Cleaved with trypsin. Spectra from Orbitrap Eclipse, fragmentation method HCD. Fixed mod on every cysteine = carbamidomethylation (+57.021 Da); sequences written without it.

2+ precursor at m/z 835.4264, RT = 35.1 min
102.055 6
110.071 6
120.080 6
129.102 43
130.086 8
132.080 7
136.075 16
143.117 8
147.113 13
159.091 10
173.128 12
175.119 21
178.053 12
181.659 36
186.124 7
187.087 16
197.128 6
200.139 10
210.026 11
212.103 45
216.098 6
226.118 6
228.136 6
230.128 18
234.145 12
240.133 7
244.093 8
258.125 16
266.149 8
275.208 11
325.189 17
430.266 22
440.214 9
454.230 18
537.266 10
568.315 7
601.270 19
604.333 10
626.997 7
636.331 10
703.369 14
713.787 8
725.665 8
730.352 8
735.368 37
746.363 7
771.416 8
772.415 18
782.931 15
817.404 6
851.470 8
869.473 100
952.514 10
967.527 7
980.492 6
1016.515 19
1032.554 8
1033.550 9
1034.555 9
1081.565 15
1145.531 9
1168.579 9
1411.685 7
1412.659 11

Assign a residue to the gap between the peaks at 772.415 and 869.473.
The difference is 97.058, which corresponds to proline (P), residue mass 97.053.

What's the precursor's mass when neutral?
Using (m/z − 1.00728) × 2, the mass is 1668.838 Da.

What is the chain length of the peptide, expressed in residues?
16 residues in total.

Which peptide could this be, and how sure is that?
{"SIPNLEM[+15.9949]PPASSPVSK": "99%"}

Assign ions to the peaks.
y1 = 147.113, y2 = 234.145, y4 = 430.266, y6 = 604.333, y8 = 772.415, y9 = 869.473, y10 = 1016.515, y11 = 1145.531, y14++ = 735.368, y1-H2O = 129.102, y1-NH3 = 130.086, y9-H2O = 851.470, y10-CH4SO = 952.514, y14-CH4SO++ = 703.369, b6-H2O = 636.331, a2 = 173.128, int. PPA = 266.149, int. IPN = 325.189, int. PPASS = 440.214, int. PNLE = 454.230, int. PPASSP = 537.266, imm. E = 102.055

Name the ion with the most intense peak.
What appears at m/z 869.473 is y9, namely the last 9 residues (PPASSPVSK), charge 1+.